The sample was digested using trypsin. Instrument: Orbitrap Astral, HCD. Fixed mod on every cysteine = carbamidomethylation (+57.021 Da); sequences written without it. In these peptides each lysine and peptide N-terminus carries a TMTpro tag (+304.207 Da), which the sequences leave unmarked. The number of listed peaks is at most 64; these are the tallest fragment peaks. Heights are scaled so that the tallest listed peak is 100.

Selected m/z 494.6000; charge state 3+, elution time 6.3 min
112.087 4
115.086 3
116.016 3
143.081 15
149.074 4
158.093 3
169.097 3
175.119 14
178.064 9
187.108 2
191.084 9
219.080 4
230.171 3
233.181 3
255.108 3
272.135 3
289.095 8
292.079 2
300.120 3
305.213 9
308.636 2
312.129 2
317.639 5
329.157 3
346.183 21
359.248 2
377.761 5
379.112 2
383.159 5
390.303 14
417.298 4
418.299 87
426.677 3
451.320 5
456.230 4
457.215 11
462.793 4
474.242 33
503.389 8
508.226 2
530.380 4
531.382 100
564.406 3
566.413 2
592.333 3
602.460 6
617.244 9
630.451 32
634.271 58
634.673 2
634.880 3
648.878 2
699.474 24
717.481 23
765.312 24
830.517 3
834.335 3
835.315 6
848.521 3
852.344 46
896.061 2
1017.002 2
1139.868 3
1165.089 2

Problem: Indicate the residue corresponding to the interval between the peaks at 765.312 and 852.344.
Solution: Taking the difference yields 87.032, in agreement with serine (S), residue mass 87.032.

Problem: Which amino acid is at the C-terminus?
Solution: That is arginine (R).

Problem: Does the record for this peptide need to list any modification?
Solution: No, none to report.

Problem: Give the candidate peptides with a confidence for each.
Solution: {"LLVSMCQGNR": "firm"}

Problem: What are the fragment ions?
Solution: imm(R-NH3) (112.087) | y1-NH3 (158.093) | internal VS-H2O (169.097) | y1 (175.119) | internal VS (187.108) | internal SM-CO (191.084) | internal SM (219.080) | y2-NH3 (272.135) | internal CQ (289.095) | internal MC (292.079) | tag ion (305.213) | y5++ (317.639) | y3-NH3 (329.157) | y3 (346.183) | internal SMC (379.112) | y6++ (383.159) | a1 (390.303) | b1 (418.299) | y7++ (426.677) | y4-H2O (456.230) | y4-NH3 (457.215) | y4 (474.242) | a2 (503.389) | b2 (531.382) | a3 (602.460) | y5-NH3 (617.244) | b3 (630.451) | y5 (634.271) | b4-H2O (699.474) | b4 (717.481) | y6 (765.312) | b5-H2O (830.517) | y7-H2O (834.335) | y7-NH3 (835.315) | b5 (848.521) | y7 (852.344)

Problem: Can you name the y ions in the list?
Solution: y1, y3, y4, y5, y6 and y7.

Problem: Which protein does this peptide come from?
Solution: Annexin A7 (ANXA7, P20073), residues 322 to 331.

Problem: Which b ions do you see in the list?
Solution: b1, b2, b3, b4 and b5.

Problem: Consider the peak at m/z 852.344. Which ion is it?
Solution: That peak, m/z 852.344, is y7: the last 7 residues (SMCQGNR), charge 1+.